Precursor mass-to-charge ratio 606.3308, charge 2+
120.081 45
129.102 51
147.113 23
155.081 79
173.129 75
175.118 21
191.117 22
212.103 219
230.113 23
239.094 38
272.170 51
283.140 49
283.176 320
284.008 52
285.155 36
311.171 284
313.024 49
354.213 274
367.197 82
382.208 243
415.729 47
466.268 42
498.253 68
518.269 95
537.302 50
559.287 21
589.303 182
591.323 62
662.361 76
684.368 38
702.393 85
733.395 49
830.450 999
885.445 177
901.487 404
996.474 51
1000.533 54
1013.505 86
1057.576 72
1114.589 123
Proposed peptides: {"PGGVAPAAGYVPR": "99%"}
Calculated mass: 1210.6459 Da | Precursor error: +1.0 ppm | Share of listed intensity explained: 70% | Protein's organism: Homo sapiens | Neutral mass: 1210.647 Da | Residues whose order the peaks leave open: G9-V11
Peak labels:
120.081 45 unassigned
129.102 51 unassigned
147.113 23 unassigned
155.081 79 b(2)
173.129 75 unassigned
175.118 21 y(1)
191.117 22 unassigned
212.103 219 b(3)
230.113 23 unassigned
239.094 38 unassigned
272.170 51 y(2)
283.140 49 unassigned
283.176 320 a(4)
284.008 52 unassigned
285.155 36 internal GGVA
311.171 284 b(4)
313.024 49 unassigned
354.213 274 y(3)-NH3
367.197 82 unassigned
382.208 243 b(5)
415.729 47 y(8)++
466.268 42 unassigned
498.253 68 unassigned
518.269 95 unassigned
537.302 50 unassigned
559.287 21 internal PAAGYV
589.303 182 unassigned
591.323 62 y(5)
662.361 76 y(6)
684.368 38 unassigned
702.393 85 unassigned
733.395 49 y(7)
830.450 999 y(8)
885.445 177 unassigned
901.487 404 y(9)
996.474 51 unassigned
1000.533 54 unassigned
1013.505 86 unassigned
1057.576 72 y(11)
1114.589 123 y(12)

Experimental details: Sample origin: Homo sapiens. The fragments were produced by HCD.